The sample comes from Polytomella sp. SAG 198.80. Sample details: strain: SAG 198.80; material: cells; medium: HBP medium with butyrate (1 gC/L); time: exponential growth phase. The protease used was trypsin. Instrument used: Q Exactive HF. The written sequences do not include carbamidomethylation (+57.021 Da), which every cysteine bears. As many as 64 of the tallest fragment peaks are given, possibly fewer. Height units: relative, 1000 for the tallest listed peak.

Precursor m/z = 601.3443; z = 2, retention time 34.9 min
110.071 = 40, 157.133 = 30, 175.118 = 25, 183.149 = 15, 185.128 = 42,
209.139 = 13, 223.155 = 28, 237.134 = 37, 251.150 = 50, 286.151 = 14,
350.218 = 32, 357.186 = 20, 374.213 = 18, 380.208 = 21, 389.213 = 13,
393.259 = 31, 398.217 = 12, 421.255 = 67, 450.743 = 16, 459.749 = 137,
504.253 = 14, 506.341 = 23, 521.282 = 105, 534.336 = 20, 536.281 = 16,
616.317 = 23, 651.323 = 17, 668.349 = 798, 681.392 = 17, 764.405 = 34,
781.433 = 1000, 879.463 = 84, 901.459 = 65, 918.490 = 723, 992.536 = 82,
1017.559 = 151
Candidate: ALVHLFFAQR
Chance of being right: 0.99
Other possibilities: none
Mods: none
Calculated monoisotopic mass: 1200.6768 Da
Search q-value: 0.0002
Ion assignments: 110.071 is H immonium, 157.133 is a2, 175.118 is y1, 185.128 is b2, 209.139 is int VH-CO, 223.155 is int HL-CO, 237.134 is int VH, 251.150 is int HL, 286.151 is y2-NH3, 350.218 is int LVH, 357.186 is y3-NH3, 374.213 is y3, 393.259 is a4, 398.217 is int HLF, 421.255 is b4, 459.749 is y7^2, 504.253 is y4-NH3, 506.341 is a5, 521.282 is y4, 534.336 is b5, 651.323 is y5-NH3, 668.349 is y5, 764.405 is y6-NH3, 781.433 is y6, 901.459 is y7-NH3, 918.490 is y7, 1017.559 is y8